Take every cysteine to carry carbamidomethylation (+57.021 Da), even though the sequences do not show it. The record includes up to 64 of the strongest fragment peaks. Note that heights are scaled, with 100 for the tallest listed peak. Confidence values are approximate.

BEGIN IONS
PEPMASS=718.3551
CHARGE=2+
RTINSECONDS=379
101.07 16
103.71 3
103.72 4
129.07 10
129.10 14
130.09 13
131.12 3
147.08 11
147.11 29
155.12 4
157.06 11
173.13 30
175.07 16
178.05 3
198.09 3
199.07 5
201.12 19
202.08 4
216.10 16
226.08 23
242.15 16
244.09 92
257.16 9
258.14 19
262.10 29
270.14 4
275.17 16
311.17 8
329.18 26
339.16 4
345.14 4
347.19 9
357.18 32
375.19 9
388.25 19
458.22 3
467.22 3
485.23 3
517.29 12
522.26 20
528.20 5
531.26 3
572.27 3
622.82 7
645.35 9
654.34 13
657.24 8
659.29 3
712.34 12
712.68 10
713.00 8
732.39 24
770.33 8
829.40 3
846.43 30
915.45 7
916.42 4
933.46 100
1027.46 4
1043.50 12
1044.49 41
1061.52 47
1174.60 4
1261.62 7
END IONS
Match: SSSLQSNSQELQK
Chance of being right: 0.99
Runners-up: nothing close
Molecular formula: C57H98N18O25
Calculated mass: 1434.6951 Da
Bonds covered: 11 of 12
Order not shown by the fragments: none
What each peak is: imm Q at 101.07; y1-H2O at 129.10; y1-NH3 at 130.09; a2 at 147.08; y1 at 147.11; b2-H2O at 157.06; SL-CO internal at 173.13; b2 at 175.07; QS-H2O internal at 198.09; SL internal at 201.12; SN internal at 202.08; QS internal at 216.10; LQ internal at 242.15; b3-H2O at 244.09; y2-H2O at 257.16; y2-NH3 at 258.14; b3 at 262.10; y2 at 275.17; SLQ-H2O internal at 311.17; SLQ internal at 329.18; SQE internal at 345.14; a4 at 347.19; b4-H2O at 357.18; b4 at 375.19; y3 at 388.25; y8-H2O++ at 458.22; b5-H2O at 485.23; y4 at 517.29; y9-H2O++ at 522.26; y9++ at 531.26; b6-H2O at 572.27; y5 at 645.35; y6 at 732.39; y7-NH3 at 829.40; y7 at 846.43; y8-H2O at 915.45; y8-NH3 at 916.42; y8 at 933.46; y9-H2O at 1043.50; y9-NH3 at 1044.49; y9 at 1061.52; y10 at 1174.60; y11 at 1261.62

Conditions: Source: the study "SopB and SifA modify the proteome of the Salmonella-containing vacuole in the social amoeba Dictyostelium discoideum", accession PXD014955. The study covers Dictyostelium discoideum and Salmonella enterica subsp. enterica serovar Typhimurium str. 14028S. Protease for the digest: trypsin. Setup: Q Exactive, HCD.